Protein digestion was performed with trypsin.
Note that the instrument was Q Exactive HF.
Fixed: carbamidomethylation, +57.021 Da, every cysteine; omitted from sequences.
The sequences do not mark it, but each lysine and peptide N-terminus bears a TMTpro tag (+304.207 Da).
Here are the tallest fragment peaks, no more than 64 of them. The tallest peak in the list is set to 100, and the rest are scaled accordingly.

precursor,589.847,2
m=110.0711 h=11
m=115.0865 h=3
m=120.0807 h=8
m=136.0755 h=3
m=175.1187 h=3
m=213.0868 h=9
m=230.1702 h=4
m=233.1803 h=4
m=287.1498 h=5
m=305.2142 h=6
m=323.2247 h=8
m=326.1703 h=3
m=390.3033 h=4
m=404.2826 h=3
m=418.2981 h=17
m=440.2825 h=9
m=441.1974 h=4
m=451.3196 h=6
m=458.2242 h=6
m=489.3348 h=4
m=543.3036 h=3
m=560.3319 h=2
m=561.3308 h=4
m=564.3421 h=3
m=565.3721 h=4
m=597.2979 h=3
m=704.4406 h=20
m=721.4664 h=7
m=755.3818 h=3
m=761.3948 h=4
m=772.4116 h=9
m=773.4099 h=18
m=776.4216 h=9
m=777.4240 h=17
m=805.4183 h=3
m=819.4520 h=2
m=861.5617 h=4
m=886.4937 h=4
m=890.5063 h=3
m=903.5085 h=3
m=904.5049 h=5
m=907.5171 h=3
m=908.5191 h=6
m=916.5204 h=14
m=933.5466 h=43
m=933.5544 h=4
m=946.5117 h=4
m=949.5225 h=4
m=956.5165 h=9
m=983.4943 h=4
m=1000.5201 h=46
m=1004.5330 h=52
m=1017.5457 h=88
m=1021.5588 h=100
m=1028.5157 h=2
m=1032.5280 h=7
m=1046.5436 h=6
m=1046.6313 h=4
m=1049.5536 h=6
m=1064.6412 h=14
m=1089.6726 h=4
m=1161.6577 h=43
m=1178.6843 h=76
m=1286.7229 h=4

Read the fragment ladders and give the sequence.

Taking the precursor at m/z 589.847 with its charge of 2+, we get a neutral mass of 1177.679 Da.

We read the b series from the N-terminus, starting from a proton (1.007):
b1 418.2981: +417.2908 = L/I with the terminal +304.21
b2 565.3721: +147.0740 = F
b3 721.4664: +156.0943 = R
b5 933.5466: +212.0802 = possibly D + P
b6 1046.6313: +113.0847 = L/I
From the final b ion to the whole peptide (MH+ minus water): 114.04 = N

Result: LFR[212.0802]LN, incomplete where a mass is shown. I and L are not distinguished.

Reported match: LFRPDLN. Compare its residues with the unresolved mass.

PD weighs 212.080, for the gap of 212.0802.
Peptide mass: 1177.678 Da (calculated).

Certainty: highly likely
Explained peaks:
ion	m/z
Imm-F	120.08
tag ion	305.21
a1	390.30
b1	418.30
y4-NH3	441.20
y4	458.22
b2	565.37
y5-NH3	597.30
b3-NH3	704.44
b3	721.47
y6	761.39
b5-NH3	916.52
b5	933.55
b6	1046.63
prec	1178.68